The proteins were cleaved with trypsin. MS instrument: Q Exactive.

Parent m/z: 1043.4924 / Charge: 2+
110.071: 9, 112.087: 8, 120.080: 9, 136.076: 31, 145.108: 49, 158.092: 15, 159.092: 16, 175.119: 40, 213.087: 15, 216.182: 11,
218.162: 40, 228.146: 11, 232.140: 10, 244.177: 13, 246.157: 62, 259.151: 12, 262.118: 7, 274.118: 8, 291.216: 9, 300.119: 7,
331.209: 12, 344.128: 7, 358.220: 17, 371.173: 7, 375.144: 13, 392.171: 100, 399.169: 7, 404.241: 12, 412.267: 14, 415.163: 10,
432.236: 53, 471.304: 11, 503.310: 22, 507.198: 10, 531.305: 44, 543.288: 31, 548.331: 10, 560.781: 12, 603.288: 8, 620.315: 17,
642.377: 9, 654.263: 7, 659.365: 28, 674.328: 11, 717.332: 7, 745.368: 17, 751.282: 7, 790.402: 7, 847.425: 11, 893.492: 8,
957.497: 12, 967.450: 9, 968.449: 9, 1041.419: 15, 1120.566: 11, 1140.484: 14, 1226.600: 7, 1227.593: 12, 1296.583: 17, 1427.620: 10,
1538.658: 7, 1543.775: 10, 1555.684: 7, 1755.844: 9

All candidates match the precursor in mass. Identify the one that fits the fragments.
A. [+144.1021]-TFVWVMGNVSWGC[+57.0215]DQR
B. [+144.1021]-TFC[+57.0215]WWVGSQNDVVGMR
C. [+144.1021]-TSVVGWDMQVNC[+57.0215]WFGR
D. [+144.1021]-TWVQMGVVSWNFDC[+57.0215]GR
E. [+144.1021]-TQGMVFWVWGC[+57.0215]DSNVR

[+144.1021]-TWVQMGVVSWNFDC[+57.0215]GR, listed as D. Counting the matched b and y ions gives 2 for A, 5 for B, 4 for C, 16 for D and 2 for E.

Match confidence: 99%
Fragment matches: 175.12 (y(1)), 232.14 (y(2)), 392.17 (y(3)), 507.20 (y(4)), 654.26 (y(5)), 1041.42 (y(8)), 1140.48 (y(9)), 1296.58 (y(11)), 1427.62 (y(12)), 1555.68 (y(13)), 246.16 (b(1)), 432.24 (b(2)), 531.31 (b(3)), 659.37 (b(4)), 790.40 (b(5)), 847.43 (b(6)), 158.09 (y(1)-17), 375.14 (y(3)-17), 751.28 (y(6)-17), 1538.66 (y(13)-17), 218.16 (a(1)), 404.24 (a(2)), 503.31 (a(3)), 262.12 (int(NF)), 274.12 (int(SW)), 112.09 (Imm-R-17), 120.08 (Imm-F), 159.09 (Imm-W), 145.11 (cleaved tag)